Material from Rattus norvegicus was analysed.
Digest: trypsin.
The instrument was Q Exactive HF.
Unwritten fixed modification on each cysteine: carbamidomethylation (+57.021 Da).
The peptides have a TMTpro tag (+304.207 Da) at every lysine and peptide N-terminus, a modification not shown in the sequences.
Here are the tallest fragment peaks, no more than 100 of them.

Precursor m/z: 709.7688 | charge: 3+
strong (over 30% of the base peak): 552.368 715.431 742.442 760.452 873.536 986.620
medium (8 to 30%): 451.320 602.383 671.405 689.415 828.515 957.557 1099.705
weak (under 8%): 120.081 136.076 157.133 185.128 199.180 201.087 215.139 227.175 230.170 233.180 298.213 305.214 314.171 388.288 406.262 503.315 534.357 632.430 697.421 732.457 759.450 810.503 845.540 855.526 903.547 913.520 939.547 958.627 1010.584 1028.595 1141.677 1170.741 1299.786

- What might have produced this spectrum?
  {"TPVSALLLAEIYTK": "near certain, 99%"}

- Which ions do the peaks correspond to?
  136.076 -> imm Y, 157.133 -> internal AL-CO, 185.128 -> internal AL, 199.180 -> internal LL-CO, 201.087 -> internal AE, 227.175 -> internal LL, 298.213 -> internal ALL, 305.214 -> whole tag, 314.171 -> internal LAE, 406.262 -> b(1), 451.320 -> y(1), 503.315 -> b(2), 534.357 -> y(2)-H2O, 552.368 -> y(2), 602.383 -> b(3), 671.405 -> b(4)-H2O, 689.415 -> b(4), 697.421 -> y(3)-H2O, 715.431 -> y(3), 732.457 -> a(5), 742.442 -> b(5)-H2O, 760.452 -> b(5), 810.503 -> y(4)-H2O, 828.515 -> y(4), 845.540 -> a(6), 855.526 -> b(6)-H2O, 873.536 -> b(6), 939.547 -> y(5)-H2O, 957.557 -> y(5), 958.627 -> a(7), 986.620 -> b(7), 1010.584 -> y(6)-H2O, 1028.595 -> y(6), 1099.705 -> b(8), 1141.677 -> y(7), 1170.741 -> b(9), 1299.786 -> b(10)